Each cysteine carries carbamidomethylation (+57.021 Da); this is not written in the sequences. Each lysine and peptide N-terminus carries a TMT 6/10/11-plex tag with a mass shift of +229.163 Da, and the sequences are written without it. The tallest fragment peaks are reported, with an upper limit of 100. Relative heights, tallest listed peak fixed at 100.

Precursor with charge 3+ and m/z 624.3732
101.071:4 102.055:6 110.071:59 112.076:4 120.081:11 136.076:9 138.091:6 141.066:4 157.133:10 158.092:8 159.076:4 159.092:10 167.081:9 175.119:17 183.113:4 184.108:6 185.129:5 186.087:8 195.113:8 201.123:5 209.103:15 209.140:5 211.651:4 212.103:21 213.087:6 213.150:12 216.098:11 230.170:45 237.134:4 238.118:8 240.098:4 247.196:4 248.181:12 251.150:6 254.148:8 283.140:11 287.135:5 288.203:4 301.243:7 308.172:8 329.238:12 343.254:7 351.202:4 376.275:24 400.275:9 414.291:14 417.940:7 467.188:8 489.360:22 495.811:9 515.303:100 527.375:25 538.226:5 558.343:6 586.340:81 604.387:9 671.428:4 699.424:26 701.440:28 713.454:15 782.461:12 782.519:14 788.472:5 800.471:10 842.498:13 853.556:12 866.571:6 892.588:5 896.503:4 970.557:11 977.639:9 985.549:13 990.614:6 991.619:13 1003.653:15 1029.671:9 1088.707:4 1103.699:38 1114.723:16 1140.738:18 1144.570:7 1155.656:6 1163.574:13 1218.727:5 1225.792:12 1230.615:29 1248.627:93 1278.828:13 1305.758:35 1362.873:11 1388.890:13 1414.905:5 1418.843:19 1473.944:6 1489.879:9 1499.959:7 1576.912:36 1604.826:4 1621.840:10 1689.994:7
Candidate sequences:
  LAIWEQLSPDIK: 99%
Mods: only the fixed ones | Formula: C82[13C]8H145N17[15N]2O23 | Calculated monoisotopic mass: 1870.0970 Da | Error: +0.4 ppm | Matched intensity: 17% | Cleavages seen: 11 of 11 | From protein: Dehydrogenase/reductase SDR family member 9 (DHRS9, Q9BPW9) | Residues: 224-235 | Organism: Homo sapiens | Measured neutral mass: 1870.098 Da | Stretches of unproven order: none
Ion assignments:
- y1, 376.28
- y2, 489.36
- y3, 604.39
- y4, 701.44
- y5, 788.47
- b1, 343.25
- b2, 414.29
- b3, 527.38
- b4, 713.45
- b5, 842.50
- b6, 970.56
- Imm-Q, 101.07
- Imm-E, 102.06
- Imm-W, 159.09
- intact tag, 230.17

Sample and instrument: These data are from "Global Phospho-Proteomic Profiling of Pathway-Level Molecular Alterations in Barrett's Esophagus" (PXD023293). The sample material stems from Homo sapiens. Sample conditions: material: esophageal biopsy; multiplexed: Barrett's esophagus, paired adjacent normal and non-Barrett's control biopsies. Enzyme: trypsin. Measurements were performed with Q Exactive HF-X as the instrument. Fragment m/z values are singly charged equivalents where a charge could be assigned, and as recorded otherwise.